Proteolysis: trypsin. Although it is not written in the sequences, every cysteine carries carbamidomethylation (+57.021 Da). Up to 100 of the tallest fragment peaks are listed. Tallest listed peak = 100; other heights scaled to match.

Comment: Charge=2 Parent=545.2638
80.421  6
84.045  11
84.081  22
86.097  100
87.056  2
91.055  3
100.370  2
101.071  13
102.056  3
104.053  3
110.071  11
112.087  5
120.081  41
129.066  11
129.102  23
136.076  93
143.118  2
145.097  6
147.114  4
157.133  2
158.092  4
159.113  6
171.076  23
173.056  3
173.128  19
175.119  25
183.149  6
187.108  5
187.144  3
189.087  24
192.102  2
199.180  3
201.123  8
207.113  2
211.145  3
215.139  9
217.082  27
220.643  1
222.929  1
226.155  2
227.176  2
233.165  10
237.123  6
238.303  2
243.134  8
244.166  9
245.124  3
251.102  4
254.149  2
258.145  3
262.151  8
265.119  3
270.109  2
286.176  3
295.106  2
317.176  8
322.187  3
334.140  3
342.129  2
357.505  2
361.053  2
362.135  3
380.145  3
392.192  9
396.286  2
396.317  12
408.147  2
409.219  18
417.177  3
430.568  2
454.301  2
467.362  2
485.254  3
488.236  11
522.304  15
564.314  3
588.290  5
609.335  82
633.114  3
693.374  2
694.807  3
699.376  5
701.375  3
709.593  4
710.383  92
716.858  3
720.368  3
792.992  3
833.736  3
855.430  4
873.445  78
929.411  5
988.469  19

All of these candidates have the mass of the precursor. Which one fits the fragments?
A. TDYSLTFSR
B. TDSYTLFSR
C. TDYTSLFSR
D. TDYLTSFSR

C = TDYTSLFSR. Count the b and y ions that match: 8 for A, 7 for B, 10 for C and 8 for D.

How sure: very strong
Ions assigned:
- immonium L/I, 86.097
- immonium R-NH3, 112.087
- immonium F, 120.081
- immonium Y, 136.076
- y1-NH3, 158.092
- int. SL-CO, 173.128
- y1, 175.119
- a2, 189.087
- int. SL, 201.123
- b2, 217.082
- int. YT-CO, 237.123
- y2-NH3, 245.124
- y2, 262.151
- int. YT, 265.119
- b3-H2O, 362.135
- b3, 380.145
- y3-NH3, 392.192
- y3, 409.219
- y4, 522.304
- y5, 609.335
- y6, 710.383
- y7-H2O, 855.430
- y7, 873.445
- y8, 988.469